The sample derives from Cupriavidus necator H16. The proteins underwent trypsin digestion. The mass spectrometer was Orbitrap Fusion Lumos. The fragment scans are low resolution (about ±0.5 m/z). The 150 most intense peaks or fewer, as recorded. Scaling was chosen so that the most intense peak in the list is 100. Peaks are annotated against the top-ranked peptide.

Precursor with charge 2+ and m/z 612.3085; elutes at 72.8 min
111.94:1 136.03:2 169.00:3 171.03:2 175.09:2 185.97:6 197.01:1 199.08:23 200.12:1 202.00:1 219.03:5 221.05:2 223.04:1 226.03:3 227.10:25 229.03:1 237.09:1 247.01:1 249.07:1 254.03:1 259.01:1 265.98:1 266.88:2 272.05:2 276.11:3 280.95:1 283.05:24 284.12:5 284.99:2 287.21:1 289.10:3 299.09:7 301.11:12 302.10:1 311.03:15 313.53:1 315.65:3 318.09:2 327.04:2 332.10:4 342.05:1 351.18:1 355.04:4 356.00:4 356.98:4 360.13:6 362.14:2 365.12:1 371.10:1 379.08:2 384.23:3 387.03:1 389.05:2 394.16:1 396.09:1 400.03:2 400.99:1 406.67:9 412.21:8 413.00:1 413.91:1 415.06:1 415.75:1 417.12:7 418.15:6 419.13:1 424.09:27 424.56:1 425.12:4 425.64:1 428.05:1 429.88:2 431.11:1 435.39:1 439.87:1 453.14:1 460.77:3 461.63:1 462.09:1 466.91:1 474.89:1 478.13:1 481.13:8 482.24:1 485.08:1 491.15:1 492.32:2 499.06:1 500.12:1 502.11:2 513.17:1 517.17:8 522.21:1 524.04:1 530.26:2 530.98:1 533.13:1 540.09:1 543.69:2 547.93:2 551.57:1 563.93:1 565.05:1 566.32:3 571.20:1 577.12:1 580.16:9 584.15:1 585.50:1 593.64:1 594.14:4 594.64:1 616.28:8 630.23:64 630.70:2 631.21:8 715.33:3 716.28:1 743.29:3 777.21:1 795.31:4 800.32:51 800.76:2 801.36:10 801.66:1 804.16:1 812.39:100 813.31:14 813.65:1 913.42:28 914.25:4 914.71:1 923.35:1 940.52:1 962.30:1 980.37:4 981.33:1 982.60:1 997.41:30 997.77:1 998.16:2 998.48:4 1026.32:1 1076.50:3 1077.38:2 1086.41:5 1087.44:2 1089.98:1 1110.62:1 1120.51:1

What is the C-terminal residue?
Residue: arginine (R).

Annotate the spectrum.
[(276.11, "y2+"), (283.05, "a2+"), (311.03, "b2+"), (315.65, "y5++"), (424.09, "b3+"), (481.13, "b4+"), (482.24, "b4+ isotope"), (566.32, "a5+"), (594.14, "b5+"), (630.23, "y5+"), (743.29, "y6+"), (800.32, "y7+"), (913.42, "y8+"), (914.25, "y8+ isotope"), (1076.50, "y9+"), (1077.38, "y9+ isotope")]

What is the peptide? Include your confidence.
M(+15.99)YIGIPQETR
Certainty: high

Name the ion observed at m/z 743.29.
The m/z 743.29 peak is y6+, meaning the last 6 residues (IPQETR), charge 1+.